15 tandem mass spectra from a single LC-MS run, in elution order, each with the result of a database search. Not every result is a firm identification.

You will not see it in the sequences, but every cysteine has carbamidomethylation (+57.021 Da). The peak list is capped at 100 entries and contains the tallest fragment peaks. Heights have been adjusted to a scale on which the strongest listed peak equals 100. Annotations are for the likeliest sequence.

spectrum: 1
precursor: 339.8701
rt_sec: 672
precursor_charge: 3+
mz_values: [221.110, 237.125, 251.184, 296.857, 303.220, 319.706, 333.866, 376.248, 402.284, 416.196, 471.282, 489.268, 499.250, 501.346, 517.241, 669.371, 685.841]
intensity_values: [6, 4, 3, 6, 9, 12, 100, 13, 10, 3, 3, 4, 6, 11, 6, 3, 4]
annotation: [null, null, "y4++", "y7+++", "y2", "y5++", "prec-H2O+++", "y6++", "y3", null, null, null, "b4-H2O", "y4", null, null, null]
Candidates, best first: {"EHLHVVKR": 0.99}

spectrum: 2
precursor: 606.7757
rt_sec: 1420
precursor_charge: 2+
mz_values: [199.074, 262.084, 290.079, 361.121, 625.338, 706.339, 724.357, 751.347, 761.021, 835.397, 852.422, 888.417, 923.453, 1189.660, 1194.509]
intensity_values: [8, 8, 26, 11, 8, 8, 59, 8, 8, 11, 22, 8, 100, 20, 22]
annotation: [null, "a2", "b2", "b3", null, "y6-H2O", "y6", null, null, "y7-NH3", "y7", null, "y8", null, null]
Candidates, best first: {"CEAQEGSYLR": 0.90}

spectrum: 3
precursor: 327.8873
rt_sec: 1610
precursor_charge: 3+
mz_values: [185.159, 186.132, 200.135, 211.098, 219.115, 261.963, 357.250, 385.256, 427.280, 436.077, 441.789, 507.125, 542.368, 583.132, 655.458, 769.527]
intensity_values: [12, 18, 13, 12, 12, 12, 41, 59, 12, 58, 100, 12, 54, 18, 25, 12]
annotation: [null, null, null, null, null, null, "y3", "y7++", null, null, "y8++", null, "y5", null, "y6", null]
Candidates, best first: {"VINLGKPLK": 0.99}

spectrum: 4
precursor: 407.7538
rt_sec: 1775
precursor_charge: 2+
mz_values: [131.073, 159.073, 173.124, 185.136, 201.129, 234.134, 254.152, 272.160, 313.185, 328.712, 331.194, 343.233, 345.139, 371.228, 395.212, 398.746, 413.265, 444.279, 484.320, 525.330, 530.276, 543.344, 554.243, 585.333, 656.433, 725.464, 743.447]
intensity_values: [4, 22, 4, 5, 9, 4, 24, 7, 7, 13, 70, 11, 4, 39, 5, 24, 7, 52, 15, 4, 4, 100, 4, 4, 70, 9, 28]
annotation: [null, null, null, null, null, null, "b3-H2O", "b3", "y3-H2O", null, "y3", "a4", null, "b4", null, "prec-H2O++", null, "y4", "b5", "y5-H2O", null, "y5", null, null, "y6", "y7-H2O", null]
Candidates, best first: {"ASLVIPSK": 0.99}

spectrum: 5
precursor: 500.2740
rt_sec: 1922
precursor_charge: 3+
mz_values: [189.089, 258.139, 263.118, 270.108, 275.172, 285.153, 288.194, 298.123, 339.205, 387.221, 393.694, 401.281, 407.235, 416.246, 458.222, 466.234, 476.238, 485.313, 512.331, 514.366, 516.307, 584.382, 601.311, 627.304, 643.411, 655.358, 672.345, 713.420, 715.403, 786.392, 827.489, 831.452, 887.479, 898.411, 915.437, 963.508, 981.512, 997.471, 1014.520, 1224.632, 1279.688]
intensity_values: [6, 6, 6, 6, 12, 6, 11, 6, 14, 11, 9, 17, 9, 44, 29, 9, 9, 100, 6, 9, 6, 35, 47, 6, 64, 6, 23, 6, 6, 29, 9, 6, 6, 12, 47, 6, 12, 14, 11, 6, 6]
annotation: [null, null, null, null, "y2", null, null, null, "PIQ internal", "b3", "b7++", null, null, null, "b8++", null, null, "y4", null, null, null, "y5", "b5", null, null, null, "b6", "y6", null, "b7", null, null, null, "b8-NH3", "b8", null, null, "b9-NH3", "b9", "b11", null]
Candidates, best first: {"RVMVDANEVPIQK": 0.99}

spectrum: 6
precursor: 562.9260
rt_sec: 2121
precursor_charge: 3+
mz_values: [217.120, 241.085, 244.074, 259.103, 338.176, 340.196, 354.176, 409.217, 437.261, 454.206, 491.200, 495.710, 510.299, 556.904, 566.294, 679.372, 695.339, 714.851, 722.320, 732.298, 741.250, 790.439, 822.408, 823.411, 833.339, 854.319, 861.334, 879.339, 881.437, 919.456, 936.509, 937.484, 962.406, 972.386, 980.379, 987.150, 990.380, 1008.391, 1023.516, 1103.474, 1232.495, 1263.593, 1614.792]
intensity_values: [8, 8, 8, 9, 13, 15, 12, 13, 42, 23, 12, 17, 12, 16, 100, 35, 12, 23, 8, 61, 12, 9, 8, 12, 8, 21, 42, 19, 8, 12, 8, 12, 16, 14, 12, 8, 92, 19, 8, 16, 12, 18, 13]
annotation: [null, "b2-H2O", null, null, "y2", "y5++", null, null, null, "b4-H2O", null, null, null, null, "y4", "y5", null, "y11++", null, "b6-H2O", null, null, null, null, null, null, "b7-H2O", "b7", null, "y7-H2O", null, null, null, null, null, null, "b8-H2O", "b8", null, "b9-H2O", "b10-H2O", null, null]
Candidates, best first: {"EEGRYDEEIEVYR": 0.90}

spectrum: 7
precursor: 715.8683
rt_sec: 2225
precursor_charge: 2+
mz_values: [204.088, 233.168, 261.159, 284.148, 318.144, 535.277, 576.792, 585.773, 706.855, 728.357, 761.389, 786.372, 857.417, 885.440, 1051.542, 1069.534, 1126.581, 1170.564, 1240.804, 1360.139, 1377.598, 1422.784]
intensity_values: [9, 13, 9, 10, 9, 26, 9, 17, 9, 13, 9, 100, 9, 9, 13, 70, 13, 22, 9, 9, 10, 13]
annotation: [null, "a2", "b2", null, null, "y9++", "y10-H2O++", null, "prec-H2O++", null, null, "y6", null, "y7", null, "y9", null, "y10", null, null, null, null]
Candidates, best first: {"FITPSVPQQEER": 0.90}

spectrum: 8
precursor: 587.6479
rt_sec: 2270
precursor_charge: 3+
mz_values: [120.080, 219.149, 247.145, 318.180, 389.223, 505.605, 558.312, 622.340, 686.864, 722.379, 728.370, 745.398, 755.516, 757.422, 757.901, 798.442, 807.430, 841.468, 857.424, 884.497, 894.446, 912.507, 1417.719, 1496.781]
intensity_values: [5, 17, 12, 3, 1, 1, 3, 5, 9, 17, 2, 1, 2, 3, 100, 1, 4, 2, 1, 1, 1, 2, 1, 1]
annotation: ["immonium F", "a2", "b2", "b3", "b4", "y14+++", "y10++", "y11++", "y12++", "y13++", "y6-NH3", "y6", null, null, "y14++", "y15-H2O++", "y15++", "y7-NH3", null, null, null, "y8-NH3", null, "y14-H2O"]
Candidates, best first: {"FVAAEQSVALGEEVRR": 0.90}

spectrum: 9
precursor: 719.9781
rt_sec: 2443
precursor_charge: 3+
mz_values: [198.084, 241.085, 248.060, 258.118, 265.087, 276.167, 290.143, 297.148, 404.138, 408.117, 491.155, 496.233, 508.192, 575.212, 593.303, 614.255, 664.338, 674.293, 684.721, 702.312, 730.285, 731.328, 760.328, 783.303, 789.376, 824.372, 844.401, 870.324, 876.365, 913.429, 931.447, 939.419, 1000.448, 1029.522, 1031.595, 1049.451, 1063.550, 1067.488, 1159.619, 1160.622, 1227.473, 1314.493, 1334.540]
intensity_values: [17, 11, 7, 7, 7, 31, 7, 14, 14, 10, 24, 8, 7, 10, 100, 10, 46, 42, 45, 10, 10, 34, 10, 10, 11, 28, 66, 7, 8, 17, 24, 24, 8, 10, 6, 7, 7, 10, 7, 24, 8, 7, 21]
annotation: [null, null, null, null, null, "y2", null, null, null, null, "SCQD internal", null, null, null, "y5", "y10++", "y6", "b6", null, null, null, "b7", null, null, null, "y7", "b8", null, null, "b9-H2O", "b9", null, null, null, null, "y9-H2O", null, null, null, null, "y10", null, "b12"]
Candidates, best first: {"CPPGYVGLSCQDCAPGYTR": 0.90}

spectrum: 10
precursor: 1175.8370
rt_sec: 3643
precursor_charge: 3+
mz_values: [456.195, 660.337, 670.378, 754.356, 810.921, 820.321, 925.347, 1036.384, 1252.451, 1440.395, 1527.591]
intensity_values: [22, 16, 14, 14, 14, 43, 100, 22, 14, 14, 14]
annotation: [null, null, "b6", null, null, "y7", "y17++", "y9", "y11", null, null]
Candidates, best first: {"LQSLDLSAVAQMTCGTPPGADCSESECGGPNCR": 0.60, "anything else": 0.40}

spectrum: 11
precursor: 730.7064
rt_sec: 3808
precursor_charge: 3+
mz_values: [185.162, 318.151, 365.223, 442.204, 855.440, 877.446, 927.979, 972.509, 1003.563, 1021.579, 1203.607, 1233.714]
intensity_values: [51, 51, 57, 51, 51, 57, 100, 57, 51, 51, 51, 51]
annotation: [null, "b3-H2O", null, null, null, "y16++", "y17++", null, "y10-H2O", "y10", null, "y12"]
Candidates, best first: {"FSTTSLCCLVGFTAAVATRK": 0.60, "anything else": 0.40}

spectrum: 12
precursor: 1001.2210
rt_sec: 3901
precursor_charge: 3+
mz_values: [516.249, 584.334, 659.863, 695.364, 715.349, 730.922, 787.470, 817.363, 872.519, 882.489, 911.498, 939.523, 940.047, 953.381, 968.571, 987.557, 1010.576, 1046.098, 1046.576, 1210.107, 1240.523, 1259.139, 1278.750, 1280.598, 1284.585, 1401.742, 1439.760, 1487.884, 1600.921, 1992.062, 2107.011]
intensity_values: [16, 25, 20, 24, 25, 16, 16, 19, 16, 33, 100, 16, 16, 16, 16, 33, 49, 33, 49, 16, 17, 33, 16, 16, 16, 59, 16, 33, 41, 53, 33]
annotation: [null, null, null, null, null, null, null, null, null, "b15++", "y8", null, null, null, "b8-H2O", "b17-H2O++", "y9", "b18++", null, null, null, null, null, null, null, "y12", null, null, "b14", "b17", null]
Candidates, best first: {"RLTLPEYLPPHAVIYIDVPVPEVQSR": 0.60, "anything else": 0.40}

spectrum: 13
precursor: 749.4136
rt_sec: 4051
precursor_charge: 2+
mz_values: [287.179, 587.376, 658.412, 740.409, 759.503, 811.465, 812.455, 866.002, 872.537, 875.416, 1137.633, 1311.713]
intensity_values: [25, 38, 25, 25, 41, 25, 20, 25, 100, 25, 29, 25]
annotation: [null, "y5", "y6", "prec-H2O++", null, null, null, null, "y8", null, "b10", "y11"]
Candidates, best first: {"VSEYFLTALIVDK": 0.90}

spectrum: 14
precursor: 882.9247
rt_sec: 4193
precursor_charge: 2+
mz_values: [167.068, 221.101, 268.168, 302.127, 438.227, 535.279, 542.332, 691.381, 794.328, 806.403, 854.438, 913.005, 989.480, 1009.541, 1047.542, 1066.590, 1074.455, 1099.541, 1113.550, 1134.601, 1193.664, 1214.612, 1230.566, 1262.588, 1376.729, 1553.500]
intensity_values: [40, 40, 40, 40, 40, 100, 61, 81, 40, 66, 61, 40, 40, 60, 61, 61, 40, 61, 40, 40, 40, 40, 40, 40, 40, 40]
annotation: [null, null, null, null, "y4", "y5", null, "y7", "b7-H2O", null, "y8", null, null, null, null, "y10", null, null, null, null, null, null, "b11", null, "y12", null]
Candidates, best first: {"DEGSYFLVYGVPGFSK": 0.90}

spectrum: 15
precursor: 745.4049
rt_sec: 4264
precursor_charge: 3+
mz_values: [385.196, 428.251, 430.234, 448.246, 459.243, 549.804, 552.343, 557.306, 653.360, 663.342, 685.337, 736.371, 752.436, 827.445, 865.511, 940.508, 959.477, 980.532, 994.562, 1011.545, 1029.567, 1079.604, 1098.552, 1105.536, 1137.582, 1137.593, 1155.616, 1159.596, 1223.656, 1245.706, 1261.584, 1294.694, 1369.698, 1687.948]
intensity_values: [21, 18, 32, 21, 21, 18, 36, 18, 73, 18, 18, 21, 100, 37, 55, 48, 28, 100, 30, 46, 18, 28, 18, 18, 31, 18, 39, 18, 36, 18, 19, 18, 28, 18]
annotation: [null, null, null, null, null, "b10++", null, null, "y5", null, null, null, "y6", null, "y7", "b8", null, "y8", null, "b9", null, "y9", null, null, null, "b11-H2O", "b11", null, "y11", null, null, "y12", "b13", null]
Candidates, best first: {"DKVQENLLASGVDLVTYITR": 0.90}

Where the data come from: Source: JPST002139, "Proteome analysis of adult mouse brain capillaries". The analysed material came from Mus musculus. Conditions of this sample: time: adult. The enzyme used for digestion was trypsin. Instrument: TripleTOF 5600.